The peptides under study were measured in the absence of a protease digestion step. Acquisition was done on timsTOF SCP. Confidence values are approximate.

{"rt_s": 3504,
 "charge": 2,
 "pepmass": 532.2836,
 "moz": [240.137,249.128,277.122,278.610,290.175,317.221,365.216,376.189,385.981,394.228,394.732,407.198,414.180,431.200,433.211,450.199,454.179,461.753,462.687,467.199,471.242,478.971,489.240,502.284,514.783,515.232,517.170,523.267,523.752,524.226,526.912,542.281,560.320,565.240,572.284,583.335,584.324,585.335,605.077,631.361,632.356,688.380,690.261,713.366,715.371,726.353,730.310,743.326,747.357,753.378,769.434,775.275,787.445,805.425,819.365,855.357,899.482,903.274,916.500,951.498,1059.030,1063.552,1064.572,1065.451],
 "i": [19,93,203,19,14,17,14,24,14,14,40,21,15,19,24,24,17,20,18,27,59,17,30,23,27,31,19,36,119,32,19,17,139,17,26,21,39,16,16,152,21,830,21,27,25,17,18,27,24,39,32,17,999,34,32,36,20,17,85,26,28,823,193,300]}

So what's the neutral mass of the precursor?
Mass (neutral) 1062.553 Da, computed as (m/z − 1.00728) × 2.

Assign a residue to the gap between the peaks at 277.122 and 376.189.
The residue matching the gap of 99.067 is valine (V), residue mass 99.068.

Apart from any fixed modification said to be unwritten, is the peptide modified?
Modifications to report: none.

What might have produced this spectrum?
FEVGAGWIGK - 0.99

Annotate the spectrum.
787.445  y8
688.380  y7
1063.552  precursor
277.122  b2
1064.572  precursor isotope
631.361  y6
560.320  y5
249.128  a2
916.500  y9
747.357  b7
376.189  b3
433.211  b4
632.356  y6 isotope
899.482  y9-NH3
317.221  y3
394.228  y8++